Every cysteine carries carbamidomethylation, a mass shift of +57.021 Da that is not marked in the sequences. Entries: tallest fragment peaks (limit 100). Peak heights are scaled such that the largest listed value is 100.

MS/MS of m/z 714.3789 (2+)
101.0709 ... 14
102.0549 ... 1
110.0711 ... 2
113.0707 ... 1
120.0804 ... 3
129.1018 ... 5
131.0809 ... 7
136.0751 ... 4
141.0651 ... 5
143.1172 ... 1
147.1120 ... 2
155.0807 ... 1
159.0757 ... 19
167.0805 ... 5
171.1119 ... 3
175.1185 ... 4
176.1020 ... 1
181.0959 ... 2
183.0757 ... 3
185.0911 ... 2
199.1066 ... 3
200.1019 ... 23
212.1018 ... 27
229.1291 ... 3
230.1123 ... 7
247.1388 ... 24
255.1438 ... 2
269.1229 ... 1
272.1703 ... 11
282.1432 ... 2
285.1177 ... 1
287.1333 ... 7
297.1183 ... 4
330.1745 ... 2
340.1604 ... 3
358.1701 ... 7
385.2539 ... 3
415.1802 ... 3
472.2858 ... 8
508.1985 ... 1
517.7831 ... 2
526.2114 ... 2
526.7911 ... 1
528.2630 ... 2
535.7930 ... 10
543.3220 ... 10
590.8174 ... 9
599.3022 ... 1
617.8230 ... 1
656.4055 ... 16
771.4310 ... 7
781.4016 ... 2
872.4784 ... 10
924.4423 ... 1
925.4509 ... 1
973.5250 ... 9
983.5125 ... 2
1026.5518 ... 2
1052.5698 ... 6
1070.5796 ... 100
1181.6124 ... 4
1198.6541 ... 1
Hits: {"ASAQPTTDLASLPR": "99%"}
Chemical formula: C60H102N18O22
Error: +1.1 ppm
Share of listed intensity explained: 82%
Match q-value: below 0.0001
Species: Phaeodactylum tricornutum
Observed mass: 1426.743 Da
Residues whose order the peaks leave open: A1-S2
Interpreted peaks:
y1 +R	175.12
y2 +P	272.17
y3 +L	385.25
y4 +S	472.29
y5 +A	543.32
y6 +L	656.41
y7 +D	771.43
y8 +T	872.48
y9 +T	973.53
y10 +P	1070.58
y10^2+	535.79
b2 +AS	159.08
b3 +A	230.11
b4 +Q	358.17
y2-NH3	255.14
y10-H2O	1052.57
y10-H2O^2+	526.79
y11-NH3	1181.61
y11-H2O^2+	590.82
b2-H2O	141.07
b3-H2O	212.10
b4-H2O	340.16
a2	131.08
a4	330.17
int(PT-CO)	171.11
int(PT-H2O)	181.10
int(PT)	199.11
int(AQ)	200.10
int(SAQ-H2O)	269.12
int(SAQ)	287.13
int(PTTD)	415.18
int(PTTDL)	528.26
int(PTTDLA)	599.30
Q immonium	101.07

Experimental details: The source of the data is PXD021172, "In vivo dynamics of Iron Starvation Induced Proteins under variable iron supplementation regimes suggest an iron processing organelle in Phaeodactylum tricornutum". The sample comes from Phaeodactylum tricornutum. Sample details: material: cells. Proteolytic enzyme: trypsin. The data come from Q Exactive Plus.